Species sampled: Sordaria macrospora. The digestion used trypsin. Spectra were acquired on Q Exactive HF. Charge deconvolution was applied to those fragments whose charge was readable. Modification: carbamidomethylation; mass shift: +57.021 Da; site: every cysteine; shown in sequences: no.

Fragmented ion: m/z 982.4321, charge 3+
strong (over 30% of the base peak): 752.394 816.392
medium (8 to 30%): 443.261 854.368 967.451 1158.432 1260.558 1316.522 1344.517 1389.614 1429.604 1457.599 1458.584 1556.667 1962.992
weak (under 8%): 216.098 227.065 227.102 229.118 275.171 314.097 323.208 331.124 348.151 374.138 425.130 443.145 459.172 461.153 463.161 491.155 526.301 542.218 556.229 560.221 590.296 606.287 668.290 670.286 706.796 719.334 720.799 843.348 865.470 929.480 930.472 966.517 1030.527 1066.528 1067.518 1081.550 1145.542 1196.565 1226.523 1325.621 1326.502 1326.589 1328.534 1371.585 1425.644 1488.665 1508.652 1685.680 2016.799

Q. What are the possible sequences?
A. {"SQDCPPKDDDWLVEDDTLPEM(ox)PAGAK": "99%"}

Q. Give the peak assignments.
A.
216.098	b2+
227.102	int(PE)
229.118	int(VE)
275.171	y3+
314.097	b3-NH3+
323.208	int(PPK)
331.124	b3+
374.138	int(PEM(ox))
443.261	y5+
459.172	int(VEDD)
461.153	int(EDDT)
463.161	a4+
491.155	b4+
526.301	y6-CH4SO+
590.296	y6+
668.290	int(PPKDDD)
719.334	y7+
720.799	b12-NH3++
752.394	y8-CH4SO+
816.392	y8+
843.348	b14++
865.470	y9-CH4SO+
929.480	y9+
966.517	y10-CH4SO+
1030.527	y10+
1081.550	y11-CH4SO+
1145.542	y11+
1158.432	b10+
1260.558	y12+
1316.522	a11+
1325.621	y13-CH4SO+
1326.502	b11-H2O+
1344.517	b11+
1371.585	y13-H2O+
1389.614	y13+
1429.604	y25++
1457.599	b12+
1488.665	y14+
1556.667	b13+
1685.680	b14+
2016.799	b17+

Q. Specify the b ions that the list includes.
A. b2, b3, b4, b10, b11, b12, b13, b14 and b17.

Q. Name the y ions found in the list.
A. y3, y5, y6, y7, y8, y9, y10, y11, y12, y13, y14 and y25.

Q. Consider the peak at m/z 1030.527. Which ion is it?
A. m/z 1030.527 is assigned as y10+, that is, the last 10 residues (TLPEMPAGAK), charge 1+.